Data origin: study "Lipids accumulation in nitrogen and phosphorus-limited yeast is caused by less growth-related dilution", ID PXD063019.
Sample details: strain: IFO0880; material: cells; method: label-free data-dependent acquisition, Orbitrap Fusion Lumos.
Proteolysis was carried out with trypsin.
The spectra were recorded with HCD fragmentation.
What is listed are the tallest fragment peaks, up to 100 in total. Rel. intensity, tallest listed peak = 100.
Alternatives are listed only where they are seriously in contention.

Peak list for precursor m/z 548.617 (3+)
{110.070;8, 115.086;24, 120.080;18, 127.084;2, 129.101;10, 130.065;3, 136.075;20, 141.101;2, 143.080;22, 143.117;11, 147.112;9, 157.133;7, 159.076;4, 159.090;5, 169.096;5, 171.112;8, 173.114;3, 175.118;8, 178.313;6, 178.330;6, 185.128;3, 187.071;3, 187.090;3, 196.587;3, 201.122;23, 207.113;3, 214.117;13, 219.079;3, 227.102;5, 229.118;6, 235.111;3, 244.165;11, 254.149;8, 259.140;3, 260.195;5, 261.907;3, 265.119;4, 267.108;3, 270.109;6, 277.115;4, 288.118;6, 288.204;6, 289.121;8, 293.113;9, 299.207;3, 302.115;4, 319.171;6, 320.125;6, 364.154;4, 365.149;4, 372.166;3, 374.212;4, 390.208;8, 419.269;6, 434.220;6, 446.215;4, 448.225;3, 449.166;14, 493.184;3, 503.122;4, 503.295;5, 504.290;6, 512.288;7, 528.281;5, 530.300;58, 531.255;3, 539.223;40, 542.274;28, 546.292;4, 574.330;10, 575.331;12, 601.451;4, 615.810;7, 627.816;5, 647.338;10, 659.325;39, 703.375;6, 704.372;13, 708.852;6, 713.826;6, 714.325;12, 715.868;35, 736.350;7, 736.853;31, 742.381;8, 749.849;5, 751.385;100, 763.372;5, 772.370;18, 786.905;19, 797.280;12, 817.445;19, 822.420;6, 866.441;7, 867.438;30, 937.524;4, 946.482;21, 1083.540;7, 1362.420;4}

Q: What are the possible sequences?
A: AAALSFHEGLTEELR
Certainty: very high

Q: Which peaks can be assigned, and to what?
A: H immonium 110.07, a2 115.09, F immonium 120.08, b2 143.08, y1 175.12, b3 214.12, y2 288.20, SFH internal 372.17, y4-18 528.28, y9^2 542.27, y4 546.29, y10^2 615.81, y5 647.34, y11^2 659.33, y12^2 715.87, y13-18^2 742.38, y13^2 751.39, y14^2 786.91, y7 817.45, parent^2 822.42, y8 946.48, y9 1083.54

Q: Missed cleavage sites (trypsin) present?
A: Missed cleavages: none.

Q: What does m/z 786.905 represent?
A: m/z 786.905 is y14^2: the last 14 residues (AALSFHEGLTEELR), charge 2+.

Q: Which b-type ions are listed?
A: b2 and b3.